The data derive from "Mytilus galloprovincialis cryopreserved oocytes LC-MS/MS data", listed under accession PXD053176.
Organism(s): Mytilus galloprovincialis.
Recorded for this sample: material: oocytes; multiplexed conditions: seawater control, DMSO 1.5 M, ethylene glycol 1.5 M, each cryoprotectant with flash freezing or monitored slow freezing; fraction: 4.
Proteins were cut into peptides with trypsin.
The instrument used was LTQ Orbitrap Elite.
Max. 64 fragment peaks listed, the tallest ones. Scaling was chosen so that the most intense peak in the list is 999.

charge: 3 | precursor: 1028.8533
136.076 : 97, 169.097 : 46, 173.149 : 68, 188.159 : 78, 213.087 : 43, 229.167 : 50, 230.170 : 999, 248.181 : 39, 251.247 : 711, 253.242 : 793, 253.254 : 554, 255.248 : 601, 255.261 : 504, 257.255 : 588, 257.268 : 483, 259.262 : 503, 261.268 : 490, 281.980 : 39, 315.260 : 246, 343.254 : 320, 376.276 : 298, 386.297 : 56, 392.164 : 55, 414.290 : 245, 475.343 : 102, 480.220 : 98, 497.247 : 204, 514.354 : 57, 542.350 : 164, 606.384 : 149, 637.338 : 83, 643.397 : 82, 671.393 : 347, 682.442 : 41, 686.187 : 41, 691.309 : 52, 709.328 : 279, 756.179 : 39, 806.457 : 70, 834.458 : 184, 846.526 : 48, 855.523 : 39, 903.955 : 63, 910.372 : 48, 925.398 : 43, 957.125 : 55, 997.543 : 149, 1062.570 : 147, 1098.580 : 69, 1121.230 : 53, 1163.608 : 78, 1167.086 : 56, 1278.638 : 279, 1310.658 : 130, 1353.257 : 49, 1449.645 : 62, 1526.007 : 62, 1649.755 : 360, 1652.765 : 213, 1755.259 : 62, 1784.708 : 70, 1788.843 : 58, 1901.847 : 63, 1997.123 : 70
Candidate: [TMT6plex]-LAQEYIDTDPAGRDPDTPMYMVK[TMT6plex]
Estimated confidence: very strong, 99%
Modifications: a TMT 6/10/11-plex tag on the N-terminus and a TMT 6/10/11-plex tag on K23
Elemental formula: C130[13C]8H216N30[15N]2O43S2
Calculated mass: 3083.5350 Da
Error: +1.0 ppm
Share of listed intensity explained: 38%
Precursor neutral mass: 3083.538 Da
Order not shown by the fragments: I6-D7, P10-D14, P15-D16, P18-Y20
Annotated peaks: [(136.08, "imm Y"), (230.17, "tag ion"), (315.26, "a(1)"), (343.25, "b(1)"), (376.28, "y(1)"), (386.30, "a(2)"), (392.16, "int(PMY)"), (414.29, "b(2)"), (475.34, "y(2)"), (497.25, "int(PAGRD)"), (514.35, "a(3)"), (542.35, "b(3)"), (606.38, "y(3)"), (643.40, "a(4)"), (671.39, "b(4)"), (806.46, "a(5)"), (834.46, "b(5)"), (903.96, "y(14)(2+)"), (997.54, "y(6)"), (1062.57, "b(7)"), (1098.58, "y(7)"), (1163.61, "b(8)"), (1278.64, "b(9)"), (1310.66, "y(9)")]